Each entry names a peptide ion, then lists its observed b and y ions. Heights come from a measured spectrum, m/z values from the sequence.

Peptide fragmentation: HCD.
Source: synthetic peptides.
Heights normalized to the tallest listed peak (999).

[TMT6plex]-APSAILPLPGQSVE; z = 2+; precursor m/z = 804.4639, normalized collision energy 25
148.060 20 y1+
247.129 20 y2+
301.207 20 b1+
334.161 20 y3+
462.219 20 y4+
556.329 30 b4+
616.294 869 y6+
669.413 210 b5+
729.378 20 y7+
782.497 679 b6+
826.430 240 y8+
879.550 30 b7+
939.515 70 y9+
992.634 999 b8+
1146.708 20 b10+
1274.767 30 b11+

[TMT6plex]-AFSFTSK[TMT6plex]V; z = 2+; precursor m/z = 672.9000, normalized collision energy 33
301.207 889 b1+
448.276 560 b2+
475.344 230 y2+
535.308 351 b3+
562.376 351 y3+
614.361 999 b7++
663.424 746 y4+
682.376 351 b4+
783.424 252 b5+
810.492 329 y5+
897.524 549 y6+
1044.593 670 y7+

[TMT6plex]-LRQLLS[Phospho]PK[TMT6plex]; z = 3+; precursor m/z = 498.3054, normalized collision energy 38
237.168 120 y2++
250.181 180 b2++
314.211 240 b3++
343.254 60 b1+
370.753 270 b4++
376.276 420 y1+
427.295 200 b5++
473.328 999 y2+
497.780 290 y6++
499.355 120 b2+
627.414 30 b3+
740.498 70 b4+
853.582 30 b5+

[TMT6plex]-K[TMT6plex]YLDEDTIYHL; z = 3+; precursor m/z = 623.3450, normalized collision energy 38
269.161 470 y2+
294.218 30 b1++
375.749 40 b2++
432.224 70 y3+
432.291 50 b3++
489.805 260 b4++
554.326 70 b5++
587.428 20 b1+
611.840 839 b6++
646.356 10 y5+
662.363 999 b7++
718.906 330 b8++
800.437 70 b9++
978.602 10 b4+
1222.672 20 b6+
1323.720 30 b7+